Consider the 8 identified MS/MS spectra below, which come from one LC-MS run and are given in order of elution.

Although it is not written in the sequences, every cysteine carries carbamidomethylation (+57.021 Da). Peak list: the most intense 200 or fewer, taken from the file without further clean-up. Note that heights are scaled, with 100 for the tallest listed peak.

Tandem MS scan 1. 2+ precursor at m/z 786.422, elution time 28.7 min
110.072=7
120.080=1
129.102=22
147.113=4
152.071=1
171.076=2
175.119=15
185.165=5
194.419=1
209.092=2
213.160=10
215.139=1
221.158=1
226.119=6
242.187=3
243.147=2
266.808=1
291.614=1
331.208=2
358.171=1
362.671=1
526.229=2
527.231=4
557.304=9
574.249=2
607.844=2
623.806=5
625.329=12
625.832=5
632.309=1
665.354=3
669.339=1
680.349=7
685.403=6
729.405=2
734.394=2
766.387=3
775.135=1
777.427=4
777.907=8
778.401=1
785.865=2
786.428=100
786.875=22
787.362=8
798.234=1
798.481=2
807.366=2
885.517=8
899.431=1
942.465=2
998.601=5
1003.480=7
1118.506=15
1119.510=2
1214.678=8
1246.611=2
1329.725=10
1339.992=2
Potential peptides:
#1 NKDTDISIKPEGVR | near certain, 99%
Ions assigned: y1 (175.12), y3 (331.21), y5 (557.30), y6 (685.40), y7 (798.48), y8 (885.52), y9 (998.60), y11 (1214.68), y11++ (607.84), y12 (1329.73), y12++ (665.35), y13++ (729.41), b2 (243.15), b3 (358.17), b5 (574.25), b2-NH3 (226.12), p-H2O++ (777.43), p-NH3++ (777.91), p++ (786.43), int(IK) (242.19)

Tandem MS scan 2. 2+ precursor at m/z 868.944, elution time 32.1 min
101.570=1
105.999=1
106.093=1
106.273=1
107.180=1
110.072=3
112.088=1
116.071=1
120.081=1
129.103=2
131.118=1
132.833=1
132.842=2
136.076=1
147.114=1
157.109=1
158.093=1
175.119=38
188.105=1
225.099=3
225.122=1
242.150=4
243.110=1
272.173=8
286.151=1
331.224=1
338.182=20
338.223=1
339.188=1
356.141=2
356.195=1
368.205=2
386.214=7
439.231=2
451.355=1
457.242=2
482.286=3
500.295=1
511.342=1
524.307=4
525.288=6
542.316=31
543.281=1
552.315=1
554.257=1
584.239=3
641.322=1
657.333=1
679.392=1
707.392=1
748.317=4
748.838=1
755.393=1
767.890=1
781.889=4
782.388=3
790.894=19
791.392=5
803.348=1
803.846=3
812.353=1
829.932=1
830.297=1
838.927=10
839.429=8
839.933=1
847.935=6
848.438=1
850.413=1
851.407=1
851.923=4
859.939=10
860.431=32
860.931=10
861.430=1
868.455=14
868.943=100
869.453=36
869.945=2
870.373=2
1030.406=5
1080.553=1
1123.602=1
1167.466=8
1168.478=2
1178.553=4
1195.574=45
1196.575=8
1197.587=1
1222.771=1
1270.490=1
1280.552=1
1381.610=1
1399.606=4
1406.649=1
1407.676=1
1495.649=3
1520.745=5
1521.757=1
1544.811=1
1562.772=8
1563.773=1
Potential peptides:
#1 REYLLQYNDPNRR | near certain, 99%
Ions assigned: y1 (175.12), y2 (331.22), y4 (542.32), y12++ (790.89), b2 (286.15), b8 (1080.55), b9 (1195.57), b12 (1562.77), b12++ (781.89), y1-H2O (157.11), y1-NH3 (158.09), y4-H2O (524.31), y4-NH3 (525.29), b9-NH3 (1178.55), p-H2O++ (859.94), p-NH3++ (860.43), p++ (868.94), int(LQ) (242.15), int(PNR) (368.21), imm. R-NH3 (112.09), imm. Y (136.08), b12++ iso1 (782.39), y12++ iso1 (791.39), p-NH3++ iso1 (860.93), p-NH3++ iso2 (861.43), b9 iso1 (1196.58), b9 iso2 (1197.59), b12 iso1 (1563.77)

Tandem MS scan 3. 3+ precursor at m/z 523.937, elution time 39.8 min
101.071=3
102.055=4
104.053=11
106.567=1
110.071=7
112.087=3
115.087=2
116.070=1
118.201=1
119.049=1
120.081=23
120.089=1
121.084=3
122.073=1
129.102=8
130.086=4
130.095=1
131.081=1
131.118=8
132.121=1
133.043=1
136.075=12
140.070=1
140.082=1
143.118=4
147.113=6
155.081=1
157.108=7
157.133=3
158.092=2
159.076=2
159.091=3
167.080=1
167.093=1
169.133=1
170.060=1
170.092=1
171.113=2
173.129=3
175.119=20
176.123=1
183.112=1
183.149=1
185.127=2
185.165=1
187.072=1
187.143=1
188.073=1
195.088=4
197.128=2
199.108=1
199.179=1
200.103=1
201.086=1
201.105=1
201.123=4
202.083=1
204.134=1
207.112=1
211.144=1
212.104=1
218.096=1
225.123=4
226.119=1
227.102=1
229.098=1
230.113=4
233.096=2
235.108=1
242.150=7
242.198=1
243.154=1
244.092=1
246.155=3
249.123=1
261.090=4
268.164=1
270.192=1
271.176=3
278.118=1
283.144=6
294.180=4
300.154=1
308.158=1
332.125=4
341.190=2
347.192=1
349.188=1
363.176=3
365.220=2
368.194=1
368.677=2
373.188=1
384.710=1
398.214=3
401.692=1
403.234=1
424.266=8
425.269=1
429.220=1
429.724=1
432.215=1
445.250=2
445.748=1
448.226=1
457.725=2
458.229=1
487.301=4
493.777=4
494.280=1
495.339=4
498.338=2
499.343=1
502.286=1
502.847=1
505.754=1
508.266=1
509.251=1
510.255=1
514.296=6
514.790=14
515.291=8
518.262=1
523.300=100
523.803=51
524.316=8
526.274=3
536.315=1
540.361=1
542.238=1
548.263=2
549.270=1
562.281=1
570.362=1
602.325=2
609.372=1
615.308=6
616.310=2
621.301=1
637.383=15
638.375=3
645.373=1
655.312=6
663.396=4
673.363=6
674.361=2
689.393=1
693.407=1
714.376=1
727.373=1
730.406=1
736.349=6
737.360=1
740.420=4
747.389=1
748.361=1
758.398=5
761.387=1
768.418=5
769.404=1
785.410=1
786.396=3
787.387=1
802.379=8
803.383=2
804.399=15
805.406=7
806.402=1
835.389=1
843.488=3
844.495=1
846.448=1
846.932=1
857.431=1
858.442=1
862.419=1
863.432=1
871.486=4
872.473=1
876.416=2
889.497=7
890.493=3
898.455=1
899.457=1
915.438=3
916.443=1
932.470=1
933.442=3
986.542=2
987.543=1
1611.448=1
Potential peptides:
#1 RLPGVNMFEQGHGK | near certain, 99%
Ions assigned: y1 (147.11), y2 (204.13), y3 (341.19), y4 (398.21), y5 (526.27), y6 (655.31), y7 (802.38), y7++ (401.69), b2 (270.19), b4 (424.27), b6 (637.38), b7 (768.42), b7++ (384.71), b11++ (615.31), y1-H2O (129.10), y1-NH3 (130.09), y5-NH3 (509.25), b3-H2O++ (175.12), b8-NH3 (898.46), a2 (242.20), a7 (740.42), p-NH3+++ (518.26), int(LPG) (268.16), int(PGVN) (368.19), imm. Q (101.07), imm. E (102.06), imm. M (104.05), imm. H (110.07), imm. R-NH3 (112.09), imm. F (120.08), imm. F iso1 (121.08), b4 iso1 (425.27), y7 iso1 (803.38)
Likely interfering peptide: RPMYPILR (2+), giving y4 (498.34), b4 (548.26), b6 (758.40), b7 (871.49), y7 (889.50)

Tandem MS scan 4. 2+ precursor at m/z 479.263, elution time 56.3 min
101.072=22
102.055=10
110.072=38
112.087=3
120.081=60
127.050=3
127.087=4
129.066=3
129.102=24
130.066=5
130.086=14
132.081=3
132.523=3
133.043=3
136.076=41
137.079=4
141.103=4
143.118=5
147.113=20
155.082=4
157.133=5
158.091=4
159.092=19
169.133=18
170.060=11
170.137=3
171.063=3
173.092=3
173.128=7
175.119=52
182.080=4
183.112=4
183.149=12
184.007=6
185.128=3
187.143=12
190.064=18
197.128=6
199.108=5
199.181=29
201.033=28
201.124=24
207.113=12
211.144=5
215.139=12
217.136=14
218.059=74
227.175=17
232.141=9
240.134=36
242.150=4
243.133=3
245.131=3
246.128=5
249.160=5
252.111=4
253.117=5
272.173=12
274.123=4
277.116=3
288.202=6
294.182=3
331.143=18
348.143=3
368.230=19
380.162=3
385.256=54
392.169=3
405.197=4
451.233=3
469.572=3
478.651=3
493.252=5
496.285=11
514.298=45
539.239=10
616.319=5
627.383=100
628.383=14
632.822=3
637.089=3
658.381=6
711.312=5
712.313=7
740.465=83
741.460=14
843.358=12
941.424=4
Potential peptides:
#1 GCLLEPIR | near certain, 99%
Ions assigned: y1 (175.12), y2 (288.20), y3 (385.26), y4 (514.30), y5 (627.38), y6 (740.47), b2 (218.06), b3 (331.14), y1-NH3 (158.09), y3-NH3 (368.23), y4-H2O (496.29), a2 (190.06), int(PI-CO) (183.15), int(LL-CO) (199.18), int(PI) (211.14), int(LE-CO) (215.14), int(LL) (227.18), int(LE) (243.13), int(CL-CO) (246.13), int(CL) (274.12), imm. E (102.06), imm. R-NH3 (112.09), imm. C(cam) (133.04), y5 iso1 (628.38)

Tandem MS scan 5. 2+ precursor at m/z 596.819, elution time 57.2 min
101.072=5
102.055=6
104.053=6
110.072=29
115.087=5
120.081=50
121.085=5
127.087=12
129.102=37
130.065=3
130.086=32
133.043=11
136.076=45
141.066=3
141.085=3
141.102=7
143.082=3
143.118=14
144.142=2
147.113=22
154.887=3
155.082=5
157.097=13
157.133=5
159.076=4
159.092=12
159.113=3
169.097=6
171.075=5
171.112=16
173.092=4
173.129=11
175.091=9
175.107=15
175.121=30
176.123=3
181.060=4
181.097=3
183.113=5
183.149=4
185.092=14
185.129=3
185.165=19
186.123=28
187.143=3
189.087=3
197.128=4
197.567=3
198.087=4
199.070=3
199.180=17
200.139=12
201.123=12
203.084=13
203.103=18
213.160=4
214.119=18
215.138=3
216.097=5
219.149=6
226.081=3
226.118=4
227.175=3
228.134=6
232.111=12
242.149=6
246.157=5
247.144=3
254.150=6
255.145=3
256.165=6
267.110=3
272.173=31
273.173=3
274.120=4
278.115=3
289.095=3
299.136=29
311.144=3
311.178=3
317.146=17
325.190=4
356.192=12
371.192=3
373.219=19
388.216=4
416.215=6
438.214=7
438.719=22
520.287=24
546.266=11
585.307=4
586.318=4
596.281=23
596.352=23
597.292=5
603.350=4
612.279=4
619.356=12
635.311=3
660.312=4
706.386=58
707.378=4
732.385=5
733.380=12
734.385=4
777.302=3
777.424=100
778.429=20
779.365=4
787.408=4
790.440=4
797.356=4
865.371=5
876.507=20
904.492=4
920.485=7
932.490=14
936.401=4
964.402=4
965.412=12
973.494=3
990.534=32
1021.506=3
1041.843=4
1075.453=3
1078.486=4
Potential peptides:
#1 TTNVASVFPTR | near certain, 99%
Ions assigned: y1 (175.12), y3 (373.22), y4 (520.29), y5 (619.36), y6 (706.39), y7 (777.42), y8 (876.51), y9 (990.53), b2 (203.10), b3 (317.15), b4 (416.22), y3-NH3 (356.19), b2-H2O (185.09), b3-H2O (299.14), a2 (175.11), a4 (388.22), imm. F (120.08), imm. F iso1 (121.09), y1 iso1 (176.12), y7 iso1 (778.43)

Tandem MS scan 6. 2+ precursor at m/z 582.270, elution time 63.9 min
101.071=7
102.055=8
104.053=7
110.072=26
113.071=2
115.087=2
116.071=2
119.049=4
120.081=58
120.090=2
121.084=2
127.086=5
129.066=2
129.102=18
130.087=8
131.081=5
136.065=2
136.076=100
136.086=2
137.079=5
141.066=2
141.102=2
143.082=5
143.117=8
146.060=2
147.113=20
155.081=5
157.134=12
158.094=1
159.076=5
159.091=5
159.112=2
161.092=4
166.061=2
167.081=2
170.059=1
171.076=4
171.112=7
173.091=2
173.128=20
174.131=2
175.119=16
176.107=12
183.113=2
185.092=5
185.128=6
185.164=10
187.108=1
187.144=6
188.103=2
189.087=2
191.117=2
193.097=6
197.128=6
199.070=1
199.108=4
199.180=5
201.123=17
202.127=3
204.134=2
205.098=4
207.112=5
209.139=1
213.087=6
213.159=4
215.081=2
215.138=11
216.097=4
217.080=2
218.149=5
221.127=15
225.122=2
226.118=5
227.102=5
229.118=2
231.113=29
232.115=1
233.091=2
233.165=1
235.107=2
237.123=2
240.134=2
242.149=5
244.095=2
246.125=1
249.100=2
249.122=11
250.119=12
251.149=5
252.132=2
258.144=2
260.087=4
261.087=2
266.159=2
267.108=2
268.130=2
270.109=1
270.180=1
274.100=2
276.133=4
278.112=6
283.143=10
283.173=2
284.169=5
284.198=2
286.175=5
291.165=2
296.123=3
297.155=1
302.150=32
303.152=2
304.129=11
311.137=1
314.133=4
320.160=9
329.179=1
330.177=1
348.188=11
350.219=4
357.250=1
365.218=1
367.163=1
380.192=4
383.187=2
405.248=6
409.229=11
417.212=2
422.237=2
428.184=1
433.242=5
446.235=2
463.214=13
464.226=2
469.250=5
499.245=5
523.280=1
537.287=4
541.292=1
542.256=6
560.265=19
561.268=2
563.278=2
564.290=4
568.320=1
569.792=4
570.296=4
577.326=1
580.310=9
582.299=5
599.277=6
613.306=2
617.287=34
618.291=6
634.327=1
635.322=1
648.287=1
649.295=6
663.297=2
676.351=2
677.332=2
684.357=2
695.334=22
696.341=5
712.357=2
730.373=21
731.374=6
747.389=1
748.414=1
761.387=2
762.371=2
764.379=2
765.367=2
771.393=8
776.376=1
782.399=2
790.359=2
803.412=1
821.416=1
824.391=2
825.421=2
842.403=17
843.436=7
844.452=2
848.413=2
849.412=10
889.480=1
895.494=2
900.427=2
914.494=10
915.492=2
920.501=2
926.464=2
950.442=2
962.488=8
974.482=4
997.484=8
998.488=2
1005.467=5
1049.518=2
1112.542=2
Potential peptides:
#1 GTYFDGTGFAK | near certain, 99%
Ions assigned: y1 (147.11), y2 (218.15), y3 (365.22), y4 (422.24), y6 (580.31), y7 (695.33), y8 (842.40), y9 (1005.47), b2 (159.08), y1-H2O (129.10), y1-NH3 (130.09), y2-NH3 (201.12), y3-NH3 (348.19), y6-NH3 (563.28), y8-H2O (824.39), b2-H2O (141.07), b3-H2O (304.13), a2 (131.08), int(GTG) (216.10), int(GFA) (276.13), imm. F (120.08), imm. Y (136.08), imm. F iso1 (121.08), imm. Y iso1 (137.08), y2-NH3 iso1 (202.13), y7 iso1 (696.34)

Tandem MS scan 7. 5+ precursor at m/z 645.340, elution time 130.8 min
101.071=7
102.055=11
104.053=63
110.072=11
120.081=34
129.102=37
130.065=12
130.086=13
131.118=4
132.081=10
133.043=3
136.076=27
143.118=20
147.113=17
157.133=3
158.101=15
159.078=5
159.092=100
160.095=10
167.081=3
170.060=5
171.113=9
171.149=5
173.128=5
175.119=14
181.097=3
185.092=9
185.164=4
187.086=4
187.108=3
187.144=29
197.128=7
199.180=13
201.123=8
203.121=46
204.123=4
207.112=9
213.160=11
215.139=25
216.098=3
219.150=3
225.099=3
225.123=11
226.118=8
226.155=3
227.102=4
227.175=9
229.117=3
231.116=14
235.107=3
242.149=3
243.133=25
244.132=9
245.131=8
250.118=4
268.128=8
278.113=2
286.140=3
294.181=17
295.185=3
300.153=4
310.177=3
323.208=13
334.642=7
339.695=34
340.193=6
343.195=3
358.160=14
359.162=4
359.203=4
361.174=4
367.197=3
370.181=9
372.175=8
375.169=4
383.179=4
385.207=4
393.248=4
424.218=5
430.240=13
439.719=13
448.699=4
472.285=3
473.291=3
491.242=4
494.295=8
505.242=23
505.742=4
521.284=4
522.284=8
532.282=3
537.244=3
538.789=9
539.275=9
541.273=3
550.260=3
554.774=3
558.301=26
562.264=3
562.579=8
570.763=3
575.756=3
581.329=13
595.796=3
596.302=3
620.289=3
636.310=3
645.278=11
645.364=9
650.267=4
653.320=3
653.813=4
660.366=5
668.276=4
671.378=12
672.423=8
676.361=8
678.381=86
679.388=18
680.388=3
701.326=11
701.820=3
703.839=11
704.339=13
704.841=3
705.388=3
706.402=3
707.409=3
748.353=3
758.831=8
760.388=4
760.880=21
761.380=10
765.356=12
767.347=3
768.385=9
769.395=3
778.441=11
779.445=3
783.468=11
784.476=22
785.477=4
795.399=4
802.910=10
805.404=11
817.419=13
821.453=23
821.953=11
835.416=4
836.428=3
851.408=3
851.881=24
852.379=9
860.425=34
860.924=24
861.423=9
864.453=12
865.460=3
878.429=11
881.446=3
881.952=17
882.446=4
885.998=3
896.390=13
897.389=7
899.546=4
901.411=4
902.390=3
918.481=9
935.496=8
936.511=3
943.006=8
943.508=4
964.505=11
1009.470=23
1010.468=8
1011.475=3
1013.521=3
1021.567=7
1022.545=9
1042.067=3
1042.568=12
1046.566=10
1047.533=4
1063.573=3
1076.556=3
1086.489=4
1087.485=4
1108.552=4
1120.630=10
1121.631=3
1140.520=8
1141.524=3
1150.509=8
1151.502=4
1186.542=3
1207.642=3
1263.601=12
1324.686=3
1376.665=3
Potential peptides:
#1 MPSHNTVELMVVDKPPKPSLSAWPSTVFK | near certain, 99%
Ions assigned: y1 (147.11), y2 (294.18), y3 (393.25), y3++ (197.13), y4 (494.30), y5 (581.33), y6 (678.38), y6++ (339.70), y7 (864.45), y8 (935.50), y15++ (821.45), y17++ (943.01), b4++ (227.10), b6 (668.28), b6++ (334.64), b7 (767.35), b8 (896.39), b8++ (448.70), b9 (1009.47), b9++ (505.24), b10 (1140.52), b10++ (570.76), b11++ (620.29), b24+++ (881.45), y1-H2O (129.10), y1-NH3 (130.09), y6-H2O (660.37), y7-NH3++ (424.22), y8-NH3 (918.48), b6-H2O (650.27), b7-H2O++ (375.17), int(PST-H2O) (268.13), int(PST) (286.14), int(KPP) (323.21), int(VDK) (343.20), int(PSLS) (385.21), int(PSHNT) (537.24), int(PSHNTV) (636.31), imm. E (102.06), imm. M (104.05), imm. H (110.07), imm. F (120.08), imm. W (159.09), imm. W iso1 (160.10), y2 iso1 (295.19), y6++ iso1 (340.19), b9++ iso1 (505.74), y6 iso1 (679.39), y6 iso2 (680.39), y15++ iso1 (821.95), y7 iso1 (865.46), b8 iso1 (897.39), y17++ iso1 (943.51), b9 iso1 (1010.47), b9 iso2 (1011.48), b10 iso1 (1141.52)

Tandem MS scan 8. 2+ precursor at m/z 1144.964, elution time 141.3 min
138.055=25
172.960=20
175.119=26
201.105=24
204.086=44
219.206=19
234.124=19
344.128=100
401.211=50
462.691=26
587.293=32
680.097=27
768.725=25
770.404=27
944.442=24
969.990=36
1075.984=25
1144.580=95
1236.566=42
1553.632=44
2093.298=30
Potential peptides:
#1 NFPMDMSDDYETQQWPER | very likely, 90%
Ions assigned: y1 (175.12), y3 (401.21), y4 (587.29), y7 (944.44), y9 (1236.57), y12 (1553.63), a2 (234.12), int(PMD) (344.13)

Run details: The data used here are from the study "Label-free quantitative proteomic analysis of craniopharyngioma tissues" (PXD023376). This one is from Homo sapiens. Label-free proteomic comparison of the two craniopharyngioma subtypes, adamantinomatous (ACP) and papillary (PCP), using frozen tumor tissue. Six ACP and six PCP tumors were each analysed by single-run LC-MS/MS to find subtype-associated protein changes. Experimental condition: material: tumor tissue; clinical group: adamantinomatous craniopharyngioma. Proteins were subjected to digestion with trypsin. The instrument in this experiment was Q Exactive Plus; ions were fragmented by HCD.